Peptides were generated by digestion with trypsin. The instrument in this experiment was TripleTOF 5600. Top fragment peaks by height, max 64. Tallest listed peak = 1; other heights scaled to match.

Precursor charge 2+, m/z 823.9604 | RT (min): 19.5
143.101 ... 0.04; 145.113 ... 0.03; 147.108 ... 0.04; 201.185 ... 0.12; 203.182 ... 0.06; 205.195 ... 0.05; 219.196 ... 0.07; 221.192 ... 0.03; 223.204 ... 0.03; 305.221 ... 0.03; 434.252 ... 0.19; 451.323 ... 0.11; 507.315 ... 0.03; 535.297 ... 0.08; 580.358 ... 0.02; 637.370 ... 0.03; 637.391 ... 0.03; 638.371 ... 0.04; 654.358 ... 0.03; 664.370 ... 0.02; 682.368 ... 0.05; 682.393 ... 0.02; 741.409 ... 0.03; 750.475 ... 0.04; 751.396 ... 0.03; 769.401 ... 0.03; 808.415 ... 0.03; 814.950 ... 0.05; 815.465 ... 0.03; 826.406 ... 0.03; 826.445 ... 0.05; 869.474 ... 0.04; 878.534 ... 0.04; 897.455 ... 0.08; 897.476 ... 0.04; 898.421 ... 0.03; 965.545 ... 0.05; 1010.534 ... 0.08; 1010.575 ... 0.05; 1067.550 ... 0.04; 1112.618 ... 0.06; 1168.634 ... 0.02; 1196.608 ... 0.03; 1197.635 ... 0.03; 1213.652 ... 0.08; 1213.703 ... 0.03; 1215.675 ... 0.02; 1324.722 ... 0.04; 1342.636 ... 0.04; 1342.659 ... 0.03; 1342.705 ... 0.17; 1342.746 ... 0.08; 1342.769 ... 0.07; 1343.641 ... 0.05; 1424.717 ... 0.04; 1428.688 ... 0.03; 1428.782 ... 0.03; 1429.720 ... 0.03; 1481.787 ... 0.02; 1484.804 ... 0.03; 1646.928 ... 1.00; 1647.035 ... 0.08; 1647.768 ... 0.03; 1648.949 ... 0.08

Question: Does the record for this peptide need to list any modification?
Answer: Yes, record an iTRAQ 8-plex tag on the N-terminus and an iTRAQ 8-plex tag on K10.

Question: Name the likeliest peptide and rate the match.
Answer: [+304.2054]-ETFSGALGEK[+304.2054] (confidence 0.99)

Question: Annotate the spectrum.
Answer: 451.323 [y1], 580.358 [y2], 637.391 [y3], 750.475 [y4], 878.534 [y6], 965.545 [y7], 1112.618 [y8], 1213.652 [y9], 434.252 [b1], 535.297 [b2], 682.368 [b3], 769.401 [b4], 826.406 [b5], 897.455 [b6], 1010.534 [b7], 1067.550 [b8], 1196.608 [b9], 664.370 [b3-H2O], 751.396 [b4-H2O], 808.415 [b5-H2O], 507.315 [a2], 654.358 [a3], 741.409 [a4], 814.950 [precursor-H2O^2+], 815.465 [precursor-NH3^2+], 1646.928 [precursor]

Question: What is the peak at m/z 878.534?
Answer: Identity of m/z 878.534: y6 - the last 6 residues (GALGEK), charge 1+.

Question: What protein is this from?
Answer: Pyruvate/ketoisovalerate oxidoreductases common subunit gamma (TEU_01685, A0A097QRP2), residues 159 to 168.

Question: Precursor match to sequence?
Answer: The calculated m/z comes out at 823.9641, for an error of -4.5 ppm.

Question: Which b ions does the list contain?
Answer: b1, b2, b3, b4, b5, b6, b7, b8 and b9.